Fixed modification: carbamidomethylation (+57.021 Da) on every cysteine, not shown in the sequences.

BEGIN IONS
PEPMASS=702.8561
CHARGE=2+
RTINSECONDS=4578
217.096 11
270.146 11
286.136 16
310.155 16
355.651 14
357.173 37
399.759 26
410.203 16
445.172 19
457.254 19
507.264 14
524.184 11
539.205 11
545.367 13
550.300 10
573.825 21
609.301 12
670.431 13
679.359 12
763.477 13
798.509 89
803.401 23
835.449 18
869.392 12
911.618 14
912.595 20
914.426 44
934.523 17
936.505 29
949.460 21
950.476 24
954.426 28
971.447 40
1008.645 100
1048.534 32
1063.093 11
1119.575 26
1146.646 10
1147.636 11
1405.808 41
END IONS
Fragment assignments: 286.136 b3, 357.173 b4, 949.460 y7, 1048.534 y8, 1119.575 y9
Call: DGLAVFSEIYYK
Confidence: 0.90
PTMs: none
Monoisotopic mass: 1403.6973 Da
Explained intensity: 14%
Bond coverage: 3 of 11
Taxon: Flavobacterium johnsoniae
Precursor neutral mass: 1403.698 Da
Residues whose order the peaks leave open: D1-L3, F6-K12

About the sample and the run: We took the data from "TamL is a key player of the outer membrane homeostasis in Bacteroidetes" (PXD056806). The sample material stems from Flavobacterium johnsoniae. Proteolysis was carried out with trypsin. The mass spectrometer was timsTOF Pro.